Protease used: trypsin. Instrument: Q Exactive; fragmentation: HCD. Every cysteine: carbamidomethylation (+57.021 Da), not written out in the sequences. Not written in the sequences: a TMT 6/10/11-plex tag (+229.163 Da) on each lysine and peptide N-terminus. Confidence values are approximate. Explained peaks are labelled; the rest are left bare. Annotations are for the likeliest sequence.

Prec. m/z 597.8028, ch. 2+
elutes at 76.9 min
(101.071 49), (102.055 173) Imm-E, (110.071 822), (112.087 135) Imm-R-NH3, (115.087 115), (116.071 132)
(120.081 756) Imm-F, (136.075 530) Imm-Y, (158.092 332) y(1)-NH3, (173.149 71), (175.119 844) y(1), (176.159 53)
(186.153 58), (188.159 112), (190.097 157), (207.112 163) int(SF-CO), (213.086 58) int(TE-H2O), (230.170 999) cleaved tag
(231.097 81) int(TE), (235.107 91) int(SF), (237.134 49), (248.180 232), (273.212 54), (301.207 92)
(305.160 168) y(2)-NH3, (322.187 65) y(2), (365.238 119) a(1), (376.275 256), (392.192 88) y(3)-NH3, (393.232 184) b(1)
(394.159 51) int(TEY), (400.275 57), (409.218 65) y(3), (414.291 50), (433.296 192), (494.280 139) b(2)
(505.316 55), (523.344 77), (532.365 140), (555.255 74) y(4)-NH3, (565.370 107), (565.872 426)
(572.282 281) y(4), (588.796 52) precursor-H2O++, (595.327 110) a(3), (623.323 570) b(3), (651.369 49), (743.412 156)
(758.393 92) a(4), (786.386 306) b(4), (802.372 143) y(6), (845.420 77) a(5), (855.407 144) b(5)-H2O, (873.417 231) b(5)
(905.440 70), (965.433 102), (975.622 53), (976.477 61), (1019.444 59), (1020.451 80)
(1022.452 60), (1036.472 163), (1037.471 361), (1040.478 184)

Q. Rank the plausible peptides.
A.
- YTEYSFR (confidence 0.99)

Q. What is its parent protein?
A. Neogenin (Neo1, P97798), residues 633 to 639.

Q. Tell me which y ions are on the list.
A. y1, y2, y3, y4 and y6.

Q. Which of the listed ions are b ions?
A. b1, b2, b3, b4 and b5.

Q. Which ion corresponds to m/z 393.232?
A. The peak at m/z 393.232 belongs to b(1), i.e. the first residue (Y), charge 1+.